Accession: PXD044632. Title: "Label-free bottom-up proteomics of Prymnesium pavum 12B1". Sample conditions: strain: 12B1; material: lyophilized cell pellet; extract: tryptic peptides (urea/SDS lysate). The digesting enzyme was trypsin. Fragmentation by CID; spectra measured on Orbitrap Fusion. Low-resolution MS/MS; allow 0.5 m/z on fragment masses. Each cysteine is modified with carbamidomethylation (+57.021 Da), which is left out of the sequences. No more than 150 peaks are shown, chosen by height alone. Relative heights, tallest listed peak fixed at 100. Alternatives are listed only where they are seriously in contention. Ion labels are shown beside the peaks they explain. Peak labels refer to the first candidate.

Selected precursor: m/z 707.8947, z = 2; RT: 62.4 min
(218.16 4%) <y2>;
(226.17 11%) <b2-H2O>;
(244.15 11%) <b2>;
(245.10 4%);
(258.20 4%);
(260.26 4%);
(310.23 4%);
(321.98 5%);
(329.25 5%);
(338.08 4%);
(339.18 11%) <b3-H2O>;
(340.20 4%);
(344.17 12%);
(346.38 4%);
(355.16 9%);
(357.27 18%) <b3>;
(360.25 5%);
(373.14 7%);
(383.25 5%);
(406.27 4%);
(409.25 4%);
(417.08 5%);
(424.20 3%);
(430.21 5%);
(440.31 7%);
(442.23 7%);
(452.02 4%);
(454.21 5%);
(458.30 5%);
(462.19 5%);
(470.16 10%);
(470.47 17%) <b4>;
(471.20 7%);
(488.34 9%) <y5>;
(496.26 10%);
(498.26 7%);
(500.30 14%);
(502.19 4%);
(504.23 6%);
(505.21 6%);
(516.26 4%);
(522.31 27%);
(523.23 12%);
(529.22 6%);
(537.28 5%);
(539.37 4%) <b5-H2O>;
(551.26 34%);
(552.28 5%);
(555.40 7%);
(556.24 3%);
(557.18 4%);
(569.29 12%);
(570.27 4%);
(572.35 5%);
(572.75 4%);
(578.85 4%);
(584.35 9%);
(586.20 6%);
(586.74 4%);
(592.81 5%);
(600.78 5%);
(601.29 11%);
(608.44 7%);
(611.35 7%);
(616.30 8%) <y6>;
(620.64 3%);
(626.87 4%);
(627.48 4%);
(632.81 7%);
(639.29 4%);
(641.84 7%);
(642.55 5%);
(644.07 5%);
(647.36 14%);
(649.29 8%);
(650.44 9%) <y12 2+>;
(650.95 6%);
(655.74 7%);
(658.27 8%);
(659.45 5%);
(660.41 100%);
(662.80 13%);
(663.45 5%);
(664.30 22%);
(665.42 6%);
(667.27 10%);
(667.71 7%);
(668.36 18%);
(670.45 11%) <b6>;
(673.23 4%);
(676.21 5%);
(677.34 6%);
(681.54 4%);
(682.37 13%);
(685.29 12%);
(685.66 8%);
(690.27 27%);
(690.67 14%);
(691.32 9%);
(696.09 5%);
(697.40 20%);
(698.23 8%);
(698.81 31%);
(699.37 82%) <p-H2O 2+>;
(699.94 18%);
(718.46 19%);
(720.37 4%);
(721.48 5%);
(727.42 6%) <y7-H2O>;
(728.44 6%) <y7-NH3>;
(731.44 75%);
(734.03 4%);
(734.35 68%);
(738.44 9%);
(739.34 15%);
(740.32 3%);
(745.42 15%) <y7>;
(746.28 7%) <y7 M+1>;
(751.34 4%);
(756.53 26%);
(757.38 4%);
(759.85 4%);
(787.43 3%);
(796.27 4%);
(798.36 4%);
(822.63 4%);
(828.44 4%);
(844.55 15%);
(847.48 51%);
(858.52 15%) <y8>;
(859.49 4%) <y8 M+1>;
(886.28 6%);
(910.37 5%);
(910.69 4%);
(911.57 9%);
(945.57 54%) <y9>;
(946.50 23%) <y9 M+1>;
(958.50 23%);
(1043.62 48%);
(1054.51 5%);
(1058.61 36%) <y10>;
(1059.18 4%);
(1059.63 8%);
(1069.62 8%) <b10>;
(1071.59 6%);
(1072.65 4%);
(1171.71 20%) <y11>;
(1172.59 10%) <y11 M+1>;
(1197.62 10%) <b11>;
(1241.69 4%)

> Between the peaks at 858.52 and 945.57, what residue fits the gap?
The residue mass of serine (S) is 87.03, which matches the gap of 87.05.

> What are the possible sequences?
DKLISLEQAAQAK
Confidence in the match: 0.99

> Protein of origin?
leucine--tRNA ligase (AB1Y20_009959, A0AB34K324), residues 12 to 24.

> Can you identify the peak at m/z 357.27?
m/z: 357.27 | Ion: b3 | Description: the first 3 residues (DKL), charge 1+